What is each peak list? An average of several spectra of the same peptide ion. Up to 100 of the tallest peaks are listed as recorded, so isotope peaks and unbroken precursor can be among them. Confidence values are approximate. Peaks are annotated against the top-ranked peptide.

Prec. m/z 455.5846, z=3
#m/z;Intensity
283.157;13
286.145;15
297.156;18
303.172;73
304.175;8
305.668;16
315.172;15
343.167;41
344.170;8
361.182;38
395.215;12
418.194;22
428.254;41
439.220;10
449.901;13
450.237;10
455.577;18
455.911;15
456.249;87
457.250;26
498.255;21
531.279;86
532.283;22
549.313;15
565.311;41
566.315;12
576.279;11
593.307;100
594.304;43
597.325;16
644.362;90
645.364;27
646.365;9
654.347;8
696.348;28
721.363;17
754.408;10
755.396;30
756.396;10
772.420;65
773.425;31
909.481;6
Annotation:
* 593.307 = b5
* 644.362 = y5
* 531.279 = y4
* 303.172 = y2
* 772.420 = y6
* 594.304 = b5 iso1
* 565.311 = a5
* 343.167 = b3
* 361.182 = b6^2
* 773.425 = y6 iso1
* 755.396 = y6-NH3
* 645.364 = y5 iso1
* 418.194 = y3
* 532.283 = y4 iso1
* 297.156 = b5^2
* 455.577 = precursor^3
* 721.363 = b6
* 286.145 = y2-NH3
* 455.911 = precursor^3 iso1
* 315.172 = a3
* 449.901 = precursor-NH3^3
* 566.315 = a5 iso1
* 576.279 = b5-NH3
* 756.396 = y6-NH3 iso1
* 439.220 = b4-NH3
* 450.237 = precursor-NH3^3 iso1
* 754.408 = y6-H2O
* 646.365 = y5 iso2
* 304.175 = y2 iso1
* 344.170 = b3 iso1
* 909.481 = y7
Proposed peptide: RGELHQIIDQR - almost certain, 99%
Modified residues: none; Intensity explained: 76%; Bonds covered: 7 of 10; Order not fixed by the main ion series: R1-E3, Q10-R11

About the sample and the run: Organism of origin: Zea mays. Fragmentation was done with CID.